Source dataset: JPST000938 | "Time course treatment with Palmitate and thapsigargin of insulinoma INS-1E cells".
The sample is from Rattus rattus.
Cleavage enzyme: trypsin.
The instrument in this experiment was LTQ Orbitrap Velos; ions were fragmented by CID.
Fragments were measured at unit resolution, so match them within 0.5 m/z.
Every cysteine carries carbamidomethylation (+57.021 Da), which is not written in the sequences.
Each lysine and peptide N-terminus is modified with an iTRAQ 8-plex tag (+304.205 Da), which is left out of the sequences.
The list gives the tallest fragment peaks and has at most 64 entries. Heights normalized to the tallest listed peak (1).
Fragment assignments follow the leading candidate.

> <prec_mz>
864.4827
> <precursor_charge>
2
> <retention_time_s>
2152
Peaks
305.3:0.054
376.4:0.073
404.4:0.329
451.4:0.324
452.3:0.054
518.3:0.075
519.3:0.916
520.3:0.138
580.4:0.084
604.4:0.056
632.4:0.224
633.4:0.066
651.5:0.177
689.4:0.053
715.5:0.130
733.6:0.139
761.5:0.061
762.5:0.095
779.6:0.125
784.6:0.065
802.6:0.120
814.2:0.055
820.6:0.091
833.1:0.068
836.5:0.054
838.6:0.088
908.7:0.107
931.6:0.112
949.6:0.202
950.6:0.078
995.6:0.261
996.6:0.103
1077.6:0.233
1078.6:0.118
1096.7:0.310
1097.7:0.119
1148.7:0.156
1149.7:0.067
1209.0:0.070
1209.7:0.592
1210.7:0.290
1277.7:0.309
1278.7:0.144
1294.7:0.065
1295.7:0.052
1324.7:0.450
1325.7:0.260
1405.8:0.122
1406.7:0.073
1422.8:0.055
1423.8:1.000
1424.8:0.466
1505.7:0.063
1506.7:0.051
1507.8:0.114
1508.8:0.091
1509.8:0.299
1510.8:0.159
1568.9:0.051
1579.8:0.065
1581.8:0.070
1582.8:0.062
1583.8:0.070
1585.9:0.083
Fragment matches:
| m/z | ion |
|---|---|
| 451.4 | y1 +K |
| 580.4 | y2 +E |
| 651.5 | y3 +A |
| 779.6 | y4 +Q |
| 908.7 | y5 +E |
| 995.6 | y6 +S |
| 1096.7 | y7 +T |
| 1209.7 | y8 +L |
| 1324.7 | y9 +D |
| 404.4 | b1 +V |
| 519.3 | b2 +D |
| 632.4 | b3 +L |
| 733.6 | b4 +T |
| 820.6 | b5 +S |
| 949.6 | b6 +E |
| 1077.6 | b7 +Q |
| 1148.7 | b8 +A |
| 1277.7 | b9 +E |
| 761.5 | y4-H2O |
| 762.5 | y4-NH3 |
| 715.5 | b4-H2O |
| 802.6 | b5-H2O |
| 931.6 | b6-H2O |
| 376.4 | a1 |
| 604.4 | a3 |
| 452.3 | y1 13C |
| 520.3 | b2 13C |
| 950.6 | b6 13C |
| 996.6 | y6 13C |
| 1097.7 | y7 13C |
| 1149.7 | b8 13C |
| 1210.7 | y8 13C |
| 1278.7 | b9 13C |
| 1325.7 | y9 13C |
Peptide call: VDLTSEQAEK
Estimated confidence: 99%
Other possibilities: none close
Molecular formula: C60[13C]14H126N18[15N]2O26
Calculated mass: 1726.9563 Da